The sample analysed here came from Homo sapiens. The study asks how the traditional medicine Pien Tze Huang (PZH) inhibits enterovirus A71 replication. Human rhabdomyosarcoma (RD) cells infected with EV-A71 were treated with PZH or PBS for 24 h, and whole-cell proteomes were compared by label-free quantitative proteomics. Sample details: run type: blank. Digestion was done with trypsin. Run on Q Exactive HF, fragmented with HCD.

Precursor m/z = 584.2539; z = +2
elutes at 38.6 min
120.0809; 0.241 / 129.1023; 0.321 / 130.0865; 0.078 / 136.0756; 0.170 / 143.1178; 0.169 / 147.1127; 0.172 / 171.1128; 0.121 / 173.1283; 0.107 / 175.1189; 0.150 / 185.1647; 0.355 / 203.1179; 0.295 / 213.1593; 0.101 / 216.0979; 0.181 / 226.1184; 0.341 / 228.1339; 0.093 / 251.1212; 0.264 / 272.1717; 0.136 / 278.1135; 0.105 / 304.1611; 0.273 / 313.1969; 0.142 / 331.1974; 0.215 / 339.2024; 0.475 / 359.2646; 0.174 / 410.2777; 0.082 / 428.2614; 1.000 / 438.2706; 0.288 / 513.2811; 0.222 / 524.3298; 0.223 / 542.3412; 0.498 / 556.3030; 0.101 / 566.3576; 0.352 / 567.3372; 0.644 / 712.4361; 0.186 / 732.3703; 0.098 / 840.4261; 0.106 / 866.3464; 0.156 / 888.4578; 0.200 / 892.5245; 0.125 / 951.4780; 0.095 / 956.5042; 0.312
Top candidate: GLMGMC(cam)VN(deam)ER
Estimated probability: 60%
Observed mass: 1166.493 Da
Annotation: 304.1611 y2, 143.1178 a2, 866.3464 y7, 175.1189 y1, 171.1128 b2